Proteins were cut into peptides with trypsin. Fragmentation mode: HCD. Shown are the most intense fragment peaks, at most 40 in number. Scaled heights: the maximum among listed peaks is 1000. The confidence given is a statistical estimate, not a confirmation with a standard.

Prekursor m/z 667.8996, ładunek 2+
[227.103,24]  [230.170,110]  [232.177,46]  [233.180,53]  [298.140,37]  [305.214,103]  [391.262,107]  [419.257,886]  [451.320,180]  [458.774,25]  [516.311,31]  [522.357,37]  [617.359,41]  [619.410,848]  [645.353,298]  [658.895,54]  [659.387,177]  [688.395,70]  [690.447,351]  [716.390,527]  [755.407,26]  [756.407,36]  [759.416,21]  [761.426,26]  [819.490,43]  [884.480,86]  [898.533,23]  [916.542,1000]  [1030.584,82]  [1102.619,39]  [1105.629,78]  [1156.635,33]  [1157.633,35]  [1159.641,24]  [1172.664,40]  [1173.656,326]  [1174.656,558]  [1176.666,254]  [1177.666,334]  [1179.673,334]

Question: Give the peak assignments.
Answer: 451.320 -> y1 | 522.357 -> y2 | 619.410 -> y3 | 690.447 -> y4 | 819.490 -> y5 | 916.542 -> y6 | 458.774 -> y6++ | 419.257 -> b1 | 516.311 -> b2 | 645.353 -> b3 | 716.390 -> b4 | 884.480 -> b6 | 898.533 -> y6-H2O | 391.262 -> a1 | 617.359 -> a3 | 688.395 -> a4 | 658.895 -> p-H2O++ | 659.387 -> p-NH3++ | 227.103 -> internal PE | 298.140 -> internal PEA | 305.214 -> cleaved tag

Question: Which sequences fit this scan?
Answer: {"[TMTpro]-NPEAPAK[TMTpro]": "very strong"}

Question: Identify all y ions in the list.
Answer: y1, y2, y3, y4, y5 and y6.